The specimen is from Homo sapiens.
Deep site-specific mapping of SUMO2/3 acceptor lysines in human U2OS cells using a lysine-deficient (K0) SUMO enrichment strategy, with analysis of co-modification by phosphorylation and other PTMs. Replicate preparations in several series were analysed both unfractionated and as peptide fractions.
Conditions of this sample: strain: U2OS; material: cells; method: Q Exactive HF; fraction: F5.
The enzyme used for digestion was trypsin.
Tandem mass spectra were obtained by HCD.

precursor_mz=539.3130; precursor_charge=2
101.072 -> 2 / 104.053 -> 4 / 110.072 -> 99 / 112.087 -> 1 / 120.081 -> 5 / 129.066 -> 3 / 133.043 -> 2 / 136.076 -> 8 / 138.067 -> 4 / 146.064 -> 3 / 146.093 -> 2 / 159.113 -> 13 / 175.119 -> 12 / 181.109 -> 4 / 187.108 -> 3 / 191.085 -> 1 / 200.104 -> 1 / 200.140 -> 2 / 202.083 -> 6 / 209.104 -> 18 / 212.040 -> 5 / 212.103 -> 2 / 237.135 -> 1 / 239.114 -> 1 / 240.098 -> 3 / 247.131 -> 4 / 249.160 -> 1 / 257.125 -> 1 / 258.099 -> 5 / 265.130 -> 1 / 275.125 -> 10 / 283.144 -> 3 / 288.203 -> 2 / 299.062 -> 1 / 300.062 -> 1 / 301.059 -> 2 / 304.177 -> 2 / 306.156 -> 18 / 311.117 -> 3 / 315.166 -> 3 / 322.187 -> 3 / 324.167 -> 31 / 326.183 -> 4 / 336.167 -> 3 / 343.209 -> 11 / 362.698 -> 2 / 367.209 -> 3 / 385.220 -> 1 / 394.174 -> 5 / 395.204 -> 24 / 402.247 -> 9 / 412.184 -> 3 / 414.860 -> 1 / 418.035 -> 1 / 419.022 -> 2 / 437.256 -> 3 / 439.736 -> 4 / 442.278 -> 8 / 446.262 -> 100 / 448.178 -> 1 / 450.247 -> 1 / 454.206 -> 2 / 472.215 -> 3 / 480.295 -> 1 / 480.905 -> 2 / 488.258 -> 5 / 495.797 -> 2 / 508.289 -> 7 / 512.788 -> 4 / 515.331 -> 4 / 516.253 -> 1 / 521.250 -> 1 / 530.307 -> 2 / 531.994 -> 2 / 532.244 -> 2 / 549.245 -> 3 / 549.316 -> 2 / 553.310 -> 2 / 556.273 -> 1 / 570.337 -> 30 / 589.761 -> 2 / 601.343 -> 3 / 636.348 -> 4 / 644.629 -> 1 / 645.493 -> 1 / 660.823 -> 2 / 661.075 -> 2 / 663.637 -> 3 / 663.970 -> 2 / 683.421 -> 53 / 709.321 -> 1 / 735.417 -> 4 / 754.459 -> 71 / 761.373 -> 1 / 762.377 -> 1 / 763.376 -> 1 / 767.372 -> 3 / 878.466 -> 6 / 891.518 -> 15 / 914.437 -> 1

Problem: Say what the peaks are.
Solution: 446.262 (y8++) | 110.072 (H immonium) | 754.459 (y7) | 683.421 (y6) | 324.167 (b3) | 570.337 (y5) | 395.204 (b4) | 306.156 (b3-H2O) | 209.104 (int(HA)) | 891.518 (y8) | 159.113 (a2) | 175.119 (y1) | 343.209 (y3) | 442.278 (y4) | 508.289 (b5) | 735.417 (b7) | 326.183 (y3-NH3) | 181.109 (int(HA-CO)) | 636.348 (b6) | 367.209 (a4) | 322.187 (int(HAI)) | 187.108 (b2) | 495.797 (y9++) | 101.072 (Q immonium) | 553.310 (y5-NH3) | 530.307 (parent-H2O++) | 237.135 (int(VH)) | 480.295 (a5) | 450.247 (int(HAIQ)) | 112.087 (R-NH3 immonium)

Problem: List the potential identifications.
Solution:
  SVHAIQVPAR: 99%

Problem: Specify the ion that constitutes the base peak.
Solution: For m/z 446.262, the assignment is y8++: the last 8 residues (HAIQVPAR), charge 2+.